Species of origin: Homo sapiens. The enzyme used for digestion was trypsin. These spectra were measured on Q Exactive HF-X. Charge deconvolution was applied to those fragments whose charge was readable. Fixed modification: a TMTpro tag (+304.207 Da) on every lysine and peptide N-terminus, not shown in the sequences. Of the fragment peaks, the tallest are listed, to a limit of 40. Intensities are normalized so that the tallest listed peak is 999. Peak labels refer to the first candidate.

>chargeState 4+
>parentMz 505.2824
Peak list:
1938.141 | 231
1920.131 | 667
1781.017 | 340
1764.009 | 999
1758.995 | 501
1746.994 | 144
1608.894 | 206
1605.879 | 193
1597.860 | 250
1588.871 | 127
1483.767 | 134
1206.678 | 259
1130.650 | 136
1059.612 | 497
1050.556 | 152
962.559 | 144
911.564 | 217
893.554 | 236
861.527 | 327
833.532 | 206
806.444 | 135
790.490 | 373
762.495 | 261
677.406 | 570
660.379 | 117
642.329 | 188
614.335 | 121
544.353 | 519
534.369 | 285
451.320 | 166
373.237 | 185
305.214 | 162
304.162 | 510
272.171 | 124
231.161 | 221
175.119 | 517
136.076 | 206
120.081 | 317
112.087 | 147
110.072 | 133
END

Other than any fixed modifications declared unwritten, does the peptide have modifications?
The answer is yes: phosphorylation on S3.

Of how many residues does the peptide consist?
The peptide has 11 residues.

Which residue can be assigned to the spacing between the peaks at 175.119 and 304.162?
They sit 129.043 apart, and that matches glutamate (E) (residue mass 129.043).

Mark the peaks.
175.12 = y1 +R | 304.16 = y2 +E | 962.56 = y5 +PKE | 1059.61 = y6 +P | 1130.65 = y7 +A | 231.16 = b1^2 +R | 677.41 = b3-H3PO4 | 790.49 = b4-H3PO4 | 861.53 = b5-H3PO4 | 112.09 = R-NH3 immonium | 120.08 = F immonium | 305.21 = whole tag

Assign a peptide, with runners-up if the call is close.
RFS[+79.9663]LAPPKEER [near certain, 99%]

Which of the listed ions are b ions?
b1.